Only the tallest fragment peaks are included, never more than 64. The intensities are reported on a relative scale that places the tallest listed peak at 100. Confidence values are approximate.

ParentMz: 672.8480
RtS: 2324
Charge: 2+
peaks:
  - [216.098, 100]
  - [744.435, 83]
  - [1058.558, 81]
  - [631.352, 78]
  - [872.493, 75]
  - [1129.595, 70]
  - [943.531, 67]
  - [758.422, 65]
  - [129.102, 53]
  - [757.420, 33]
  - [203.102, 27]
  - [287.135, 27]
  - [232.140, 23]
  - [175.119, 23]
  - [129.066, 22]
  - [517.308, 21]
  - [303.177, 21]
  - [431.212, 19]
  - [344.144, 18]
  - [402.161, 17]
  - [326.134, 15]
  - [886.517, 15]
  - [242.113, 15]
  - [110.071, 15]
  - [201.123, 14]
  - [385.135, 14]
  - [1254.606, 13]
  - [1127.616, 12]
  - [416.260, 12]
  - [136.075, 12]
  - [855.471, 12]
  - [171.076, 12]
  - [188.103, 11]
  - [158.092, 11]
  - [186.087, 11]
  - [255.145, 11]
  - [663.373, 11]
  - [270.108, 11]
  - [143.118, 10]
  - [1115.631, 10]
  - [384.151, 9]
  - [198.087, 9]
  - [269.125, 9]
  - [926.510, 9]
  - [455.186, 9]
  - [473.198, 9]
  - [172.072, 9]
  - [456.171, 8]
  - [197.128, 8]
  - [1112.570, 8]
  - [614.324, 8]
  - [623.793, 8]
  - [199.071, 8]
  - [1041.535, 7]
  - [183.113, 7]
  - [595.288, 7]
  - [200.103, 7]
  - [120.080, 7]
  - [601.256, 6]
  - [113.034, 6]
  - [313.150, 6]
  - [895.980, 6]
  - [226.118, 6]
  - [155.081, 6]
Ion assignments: int. AG = 129.07; y1-NH3 = 158.09; y1 = 175.12; int. NA = 186.09; a2 = 188.10; b2-H2O = 198.09; b2-NH3 = 199.07; int. AQ = 200.10; b2 = 216.10; y2 = 232.14; b3-H2O = 269.13; b3-NH3 = 270.11; b3 = 287.14; y3 = 303.18; b4-H2O = 384.15; b4-NH3 = 385.14; b4 = 402.16; y4 = 416.26; b5-H2O = 455.19; b5-NH3 = 456.17; b5 = 473.20; y5 = 517.31; b6 = 601.26; y6-NH3 = 614.32; y6 = 631.35; y7 = 744.44; y8-NH3 = 855.47; y8 = 872.49; y9-NH3 = 926.51; y9 = 943.53; y10-NH3 = 1041.54; y10 = 1058.56; y11-NH3 = 1112.57; y11 = 1129.60
ID: TNAN(deam)AQINTLAGR (very high)
Mods: deamidation on N4
Chemical formula: C54H93N19O21
Calculated monoisotopic mass: 1343.6793 Da
Error: +1.6 ppm
Intensity explained: 66%
Bond coverage: 11 of 12
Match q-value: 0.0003
Residues the ladder does not order: T1-N2

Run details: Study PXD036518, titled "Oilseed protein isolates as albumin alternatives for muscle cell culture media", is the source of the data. Sample details: organism: Brassica napus; material: rapeseed protein isolate; extract: alkaline extraction, acid precipitation, soluble at pH 7.2, ultrafiltration 3 kDa. Digestion: trypsin. Instrument: Orbitrap Exploris 480; fragmentation: HCD.